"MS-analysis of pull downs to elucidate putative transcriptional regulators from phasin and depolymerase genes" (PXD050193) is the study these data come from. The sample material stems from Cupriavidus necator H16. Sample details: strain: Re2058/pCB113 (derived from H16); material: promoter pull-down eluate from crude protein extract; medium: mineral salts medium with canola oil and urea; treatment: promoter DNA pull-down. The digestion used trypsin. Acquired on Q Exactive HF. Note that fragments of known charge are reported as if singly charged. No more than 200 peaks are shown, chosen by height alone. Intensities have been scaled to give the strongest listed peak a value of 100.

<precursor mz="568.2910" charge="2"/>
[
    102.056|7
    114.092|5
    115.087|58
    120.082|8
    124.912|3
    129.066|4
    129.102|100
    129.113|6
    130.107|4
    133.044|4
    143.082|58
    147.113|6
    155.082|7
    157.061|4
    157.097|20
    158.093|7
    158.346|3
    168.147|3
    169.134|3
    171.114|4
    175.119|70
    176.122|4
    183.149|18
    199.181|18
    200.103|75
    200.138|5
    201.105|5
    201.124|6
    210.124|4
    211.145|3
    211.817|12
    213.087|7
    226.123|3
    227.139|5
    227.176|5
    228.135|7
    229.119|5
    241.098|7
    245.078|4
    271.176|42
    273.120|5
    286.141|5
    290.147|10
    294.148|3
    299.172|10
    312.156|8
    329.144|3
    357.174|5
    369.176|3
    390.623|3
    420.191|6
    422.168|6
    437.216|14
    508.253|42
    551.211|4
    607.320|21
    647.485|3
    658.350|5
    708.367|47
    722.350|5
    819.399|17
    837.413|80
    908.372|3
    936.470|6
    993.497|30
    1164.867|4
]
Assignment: AAGVETVAFDR, 99%
Modified residues: none
Matched intensity: 81%
Backbone bonds with an ion: 9 of 10
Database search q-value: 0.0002
Protein's organism: Cupriavidus necator
Observed mass: 1134.567 Da
Residues whose order the peaks leave open: none
Ions assigned: [(102.06, "imm(E)"), (115.09, "a2"), (120.08, "imm(F)"), (129.07, "internal AG"), (129.10, "internal GV-CO"), (129.11, "imm(R)"), (130.11, "internal GV-CO+i"), (143.08, "b2"), (157.10, "internal GV"), (158.09, "y1-NH3"), (171.11, "internal VA"), (175.12, "y1"), (176.12, "y1+i"), (200.10, "b3"), (201.11, "b3+i"), (201.12, "internal TV"), (228.14, "internal AGV"), (229.12, "internal VE"), (271.18, "a4"), (273.12, "y2-NH3"), (286.14, "internal GVE"), (290.15, "y2"), (299.17, "b4"), (357.17, "internal AGVE"), (420.19, "y3-NH3"), (437.22, "y3"), (508.25, "y4"), (607.32, "y5"), (708.37, "y6"), (819.40, "y7-H2O"), (837.41, "y7"), (936.47, "y8"), (993.50, "y9")]